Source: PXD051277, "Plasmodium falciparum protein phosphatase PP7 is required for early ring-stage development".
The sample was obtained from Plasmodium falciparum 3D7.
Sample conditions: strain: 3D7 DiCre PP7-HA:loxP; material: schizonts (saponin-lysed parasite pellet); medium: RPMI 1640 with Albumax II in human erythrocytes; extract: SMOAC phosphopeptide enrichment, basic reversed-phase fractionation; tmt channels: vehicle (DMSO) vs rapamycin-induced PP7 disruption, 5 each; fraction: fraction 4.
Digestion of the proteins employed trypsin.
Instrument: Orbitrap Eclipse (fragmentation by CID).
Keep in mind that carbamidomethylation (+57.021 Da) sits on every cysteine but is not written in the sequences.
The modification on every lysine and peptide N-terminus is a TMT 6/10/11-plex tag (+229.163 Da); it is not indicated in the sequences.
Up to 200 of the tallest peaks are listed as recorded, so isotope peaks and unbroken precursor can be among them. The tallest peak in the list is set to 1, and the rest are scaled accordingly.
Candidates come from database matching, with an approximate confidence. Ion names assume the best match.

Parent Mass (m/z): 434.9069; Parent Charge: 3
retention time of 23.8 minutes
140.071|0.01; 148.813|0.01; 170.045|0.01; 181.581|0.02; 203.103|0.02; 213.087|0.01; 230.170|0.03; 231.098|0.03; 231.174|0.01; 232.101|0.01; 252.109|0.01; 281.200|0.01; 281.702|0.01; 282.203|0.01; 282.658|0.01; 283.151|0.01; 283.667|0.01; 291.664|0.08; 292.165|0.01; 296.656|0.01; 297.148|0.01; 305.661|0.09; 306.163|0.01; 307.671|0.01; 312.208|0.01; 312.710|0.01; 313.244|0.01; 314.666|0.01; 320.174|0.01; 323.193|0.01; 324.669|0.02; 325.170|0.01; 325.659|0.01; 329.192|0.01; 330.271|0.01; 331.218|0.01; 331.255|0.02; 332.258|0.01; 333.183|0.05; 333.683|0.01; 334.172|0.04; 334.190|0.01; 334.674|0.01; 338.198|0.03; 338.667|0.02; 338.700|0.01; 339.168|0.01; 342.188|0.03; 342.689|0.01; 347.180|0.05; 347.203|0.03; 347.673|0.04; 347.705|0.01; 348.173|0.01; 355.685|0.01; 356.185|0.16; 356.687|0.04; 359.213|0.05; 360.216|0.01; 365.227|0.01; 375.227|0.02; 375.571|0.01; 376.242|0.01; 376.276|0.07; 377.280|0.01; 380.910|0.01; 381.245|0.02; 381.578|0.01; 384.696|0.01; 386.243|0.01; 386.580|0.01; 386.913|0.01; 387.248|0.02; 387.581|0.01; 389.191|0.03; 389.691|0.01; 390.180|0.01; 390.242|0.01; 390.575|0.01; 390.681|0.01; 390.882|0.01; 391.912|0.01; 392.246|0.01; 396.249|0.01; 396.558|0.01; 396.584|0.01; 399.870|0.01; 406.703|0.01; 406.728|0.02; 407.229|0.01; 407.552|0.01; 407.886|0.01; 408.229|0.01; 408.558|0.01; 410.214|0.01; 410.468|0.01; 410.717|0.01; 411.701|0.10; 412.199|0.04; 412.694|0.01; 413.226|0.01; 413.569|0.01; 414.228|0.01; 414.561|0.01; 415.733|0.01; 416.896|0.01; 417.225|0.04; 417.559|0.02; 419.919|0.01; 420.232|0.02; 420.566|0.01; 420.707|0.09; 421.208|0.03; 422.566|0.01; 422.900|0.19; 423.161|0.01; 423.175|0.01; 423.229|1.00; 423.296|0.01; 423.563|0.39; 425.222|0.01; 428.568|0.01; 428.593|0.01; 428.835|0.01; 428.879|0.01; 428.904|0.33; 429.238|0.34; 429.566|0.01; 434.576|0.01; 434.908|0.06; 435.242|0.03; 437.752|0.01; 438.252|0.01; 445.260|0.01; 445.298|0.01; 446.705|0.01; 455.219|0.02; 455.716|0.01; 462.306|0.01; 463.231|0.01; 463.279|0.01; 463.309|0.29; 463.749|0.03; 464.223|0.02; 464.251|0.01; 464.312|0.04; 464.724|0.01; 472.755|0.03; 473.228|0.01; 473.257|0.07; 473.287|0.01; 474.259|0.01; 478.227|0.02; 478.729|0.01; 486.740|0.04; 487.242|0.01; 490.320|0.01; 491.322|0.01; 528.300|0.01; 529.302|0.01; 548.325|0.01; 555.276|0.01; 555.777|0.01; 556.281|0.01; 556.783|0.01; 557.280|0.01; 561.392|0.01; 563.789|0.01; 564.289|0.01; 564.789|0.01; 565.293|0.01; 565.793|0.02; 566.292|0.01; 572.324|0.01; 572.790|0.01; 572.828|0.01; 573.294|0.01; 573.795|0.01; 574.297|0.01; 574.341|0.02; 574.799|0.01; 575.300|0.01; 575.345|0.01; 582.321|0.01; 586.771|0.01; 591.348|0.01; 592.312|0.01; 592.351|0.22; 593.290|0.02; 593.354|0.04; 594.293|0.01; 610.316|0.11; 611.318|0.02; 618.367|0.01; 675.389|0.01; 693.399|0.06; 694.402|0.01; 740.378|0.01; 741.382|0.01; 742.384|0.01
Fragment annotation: 376.276 is y1 +K | 463.309 is y2 +S | 592.351 is y3 +E | 693.399 is y4 +T | 347.203 is y4(2+) | 415.733 is y5(2+) +H | 472.755 is y6(2+) +N | 359.213 is b1 +E | 473.257 is b2 +N | 610.316 is b3 +H | 305.661 is b3(2+) | 356.185 is b4(2+) +T | 420.707 is b5(2+) +E | 464.223 is b6(2+) +S | 445.298 is y2-H2O | 574.341 is y3-H2O | 675.389 is y4-H2O | 338.198 is y4-H2O(2+) | 406.728 is y5-H2O(2+) | 463.749 is y6-H2O(2+) | 593.290 is b3-NH3 | 296.656 is b3-H2O(2+) | 297.148 is b3-NH3(2+) | 347.180 is b4-H2O(2+) | 347.673 is b4-NH3(2+) | 411.701 is b5-H2O(2+) | 455.219 is b6-H2O(2+) | 331.218 is a1 | 445.260 is a2 | 582.321 is a3 | 428.904 is parent-H2O(3+) | 434.908 is parent(3+) | 203.103 is int. TE-CO | 213.087 is int. TE-H2O | 231.098 is int. TE | 252.109 is int. NH | 230.170 is whole tag | 231.174 is whole tag 13C | 232.101 is int. TE 13C | 306.163 is b3(2+) 13C | 338.700 is y4-H2O(2+) 13C | 347.705 is y4(2+) 13C | 348.173 is b4-NH3(2+) 13C | 356.687 is b4(2+) 13C | 360.216 is b1 13C | 377.280 is y1 13C | 407.229 is y5-H2O(2+) 13C | 412.199 is b5-H2O(2+) 13C | 421.208 is b5(2+) 13C | 429.238 is parent-H2O(3+) 13C | 435.242 is parent(3+) 13C | 455.716 is b6-H2O(2+) 13C | 464.251 is y6-H2O(2+) 13C | 464.724 is b6(2+) 13C | 474.259 is b2 13C | 575.345 is y3-H2O 13C | 593.354 is y3 13C | 594.293 is b3-NH3 13C | 611.318 is b3 13C | 694.402 is y4 13C
Match: ENHTESK
Posterior probability: 0.99
Other contenders: none close
PTMs: only the fixed ones
Matched intensity: 51%
Bonds covered: 6 of 6
Neutral mass: 1301.699 Da
Stretches of unproven order: none